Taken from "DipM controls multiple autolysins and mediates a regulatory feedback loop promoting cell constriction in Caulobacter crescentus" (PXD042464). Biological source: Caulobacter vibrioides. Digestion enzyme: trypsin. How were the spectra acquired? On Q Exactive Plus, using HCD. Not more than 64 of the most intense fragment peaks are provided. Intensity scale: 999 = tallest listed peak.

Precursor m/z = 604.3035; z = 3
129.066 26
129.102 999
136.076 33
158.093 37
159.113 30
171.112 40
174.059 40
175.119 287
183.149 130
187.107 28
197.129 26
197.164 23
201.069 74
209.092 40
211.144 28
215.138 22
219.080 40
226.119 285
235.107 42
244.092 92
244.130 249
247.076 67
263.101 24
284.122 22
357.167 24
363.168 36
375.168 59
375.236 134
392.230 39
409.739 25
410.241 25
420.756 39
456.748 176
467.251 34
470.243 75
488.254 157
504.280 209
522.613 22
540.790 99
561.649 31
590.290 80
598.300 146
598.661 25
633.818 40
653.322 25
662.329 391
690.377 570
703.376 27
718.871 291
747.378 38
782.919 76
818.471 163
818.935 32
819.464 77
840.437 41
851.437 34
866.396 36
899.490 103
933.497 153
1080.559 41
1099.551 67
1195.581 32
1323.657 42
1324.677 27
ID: MDKIGADFDKSVESIR (very strong)
Modifications: none | Chemical formula: C77H127N21O27S | Calculated monoisotopic mass: 1809.8931 Da | Cleavages seen: 13 of 15
Peak annotations:
  129.066 internal GA
  158.093 y1-NH3
  159.113 internal SV-CO
  171.112 internal IG
  175.119 y1
  187.107 internal SV
  219.080 a2
  235.107 internal DF-CO
  244.092 internal GAD
  244.130 y4-NH3++
  247.076 b2
  263.101 internal DF
  357.167 b7-H2O++
  375.168 b3
  375.236 y3
  409.739 y7++
  410.241 y7++ 13C
  467.251 y8++
  470.243 b4-H2O
  488.254 b4
  504.280 y4
  540.790 y9++
  598.300 y10++
  633.818 y11++
  653.322 y12-H2O++
  662.329 y12++
  690.377 y6
  718.871 y13++
  782.919 y14++
  818.471 y7
  840.437 y15++
  933.497 y8
  1080.559 y9
  1195.581 y10
  1323.657 y12